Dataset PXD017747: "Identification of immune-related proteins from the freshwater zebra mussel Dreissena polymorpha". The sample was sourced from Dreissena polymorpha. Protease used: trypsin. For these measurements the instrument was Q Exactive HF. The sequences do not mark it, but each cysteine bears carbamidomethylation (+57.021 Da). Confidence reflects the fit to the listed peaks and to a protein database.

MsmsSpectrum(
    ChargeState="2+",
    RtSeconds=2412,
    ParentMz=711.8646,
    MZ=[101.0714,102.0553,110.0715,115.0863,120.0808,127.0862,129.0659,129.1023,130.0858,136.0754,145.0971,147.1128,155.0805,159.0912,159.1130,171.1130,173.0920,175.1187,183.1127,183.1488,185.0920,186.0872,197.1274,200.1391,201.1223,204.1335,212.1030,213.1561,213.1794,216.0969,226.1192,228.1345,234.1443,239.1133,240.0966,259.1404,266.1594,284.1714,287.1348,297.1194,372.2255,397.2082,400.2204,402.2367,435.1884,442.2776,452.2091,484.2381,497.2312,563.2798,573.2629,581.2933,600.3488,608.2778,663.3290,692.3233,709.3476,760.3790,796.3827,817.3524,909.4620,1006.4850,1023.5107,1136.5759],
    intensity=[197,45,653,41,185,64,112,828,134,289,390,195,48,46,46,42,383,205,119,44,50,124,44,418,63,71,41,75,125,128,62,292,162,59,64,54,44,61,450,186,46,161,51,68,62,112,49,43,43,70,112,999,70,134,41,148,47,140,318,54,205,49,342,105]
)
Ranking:
1) TANINLSQPSYSK, 99%
Molecular formula: C61H99N17O22
Precursor mass error: -0.3 ppm
Matched intensity: 69%
Cleavages seen: 11 of 12
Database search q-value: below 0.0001
Protein: PDZ and LIM domain protein Zasp (DPMN_030916, A0A9D4RGT9)
Protein positions: 152-164
Precursor neutral mass: 1421.715 Da
Labelled peaks: y1+ = 147.1128 | y2+ = 234.1443 | y3+ = 397.2082 | y4+ = 484.2381 | y5+ = 581.2933 | y6+ = 709.3476 | y7+ = 796.3827 | y8+ = 909.4620 | y9+ = 1023.5107 | b2+ = 173.0920 | b3+ = 287.1348 | b4+ = 400.2204 | y1-H2O+ = 129.1023 | y1-NH3+ = 130.0858 | y5-H2O+ = 563.2798 | y6-NH3+ = 692.3233 | y9-NH3+ = 1006.4850 | b2-H2O+ = 155.0805 | b5-NH3+ = 497.2312 | a2+ = 145.0971 | a3+ = 259.1404 | a4+ = 372.2255 | int LS-H2O = 183.1127 | int PS = 185.0920 | int AN = 186.0872 | int NI-CO = 200.1391 | int LS = 201.1223 | int SQ = 216.0969 | int QP = 226.1192 | int NI = 228.1345 | int PSYS = 435.1884 | imm Q = 101.0714 | imm Y = 136.0754